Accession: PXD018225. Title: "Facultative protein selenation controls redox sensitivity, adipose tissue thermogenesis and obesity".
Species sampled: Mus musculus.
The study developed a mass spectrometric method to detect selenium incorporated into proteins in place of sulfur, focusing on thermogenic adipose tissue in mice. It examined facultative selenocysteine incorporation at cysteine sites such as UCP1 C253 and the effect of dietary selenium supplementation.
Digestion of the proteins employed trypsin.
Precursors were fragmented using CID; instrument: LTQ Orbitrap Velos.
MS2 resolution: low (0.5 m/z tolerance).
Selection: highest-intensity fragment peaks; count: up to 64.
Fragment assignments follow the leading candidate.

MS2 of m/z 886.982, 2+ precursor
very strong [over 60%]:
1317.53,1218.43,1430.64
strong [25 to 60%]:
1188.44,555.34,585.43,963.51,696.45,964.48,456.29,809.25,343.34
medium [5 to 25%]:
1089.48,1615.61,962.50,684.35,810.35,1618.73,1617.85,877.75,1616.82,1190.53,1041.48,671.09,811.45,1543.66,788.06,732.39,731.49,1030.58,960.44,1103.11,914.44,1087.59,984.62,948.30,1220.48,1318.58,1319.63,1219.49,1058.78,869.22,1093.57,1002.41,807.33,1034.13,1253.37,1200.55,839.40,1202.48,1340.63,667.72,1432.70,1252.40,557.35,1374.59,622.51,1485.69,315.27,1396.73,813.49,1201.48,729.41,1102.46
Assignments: 555.34 is y5 | 684.35 is y6 +E | 813.49 is y7 +E | 1041.48 is y8 +C(nem) | 1188.44 is y9 +F | 1317.53 is y10 +E | 1430.64 is y11 +I | 343.34 is b1 +(tmt)-L | 585.43 is b3 +IE | 732.39 is b4 +F | 960.44 is b5 +C(nem) | 1089.48 is b6 +E | 1218.43 is b7 +E | 1485.69 is b10 +VPA | 1200.55 is b7-H2O | 1396.73 is b9-H2O | 315.27 is a1 | 557.35 is a3 | 1190.53 is a7 | 456.29 is y4 or b2 | 1201.48 is b7-H2O+i | 1219.49 is b7+i | 1318.58 is y10+i
Proposed peptides:
#1 (tmt)-LIEFC(nem)EEVPALR 0.99
Modified residues: a TMT 6/10/11-plex tag on the N-terminus and N-ethylmaleimide on C5
Molecular formula: C78[13C]4H130N17[15N]O23S
Calculated monoisotopic mass: 1771.9381 Da
Explained intensity: 50%
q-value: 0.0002
Source protein: Interferon-activable protein 211 (Ifi211, P0DOV1)
Measured neutral mass: 1771.949 Da
Order taken from the database: V8-A10, L11-R12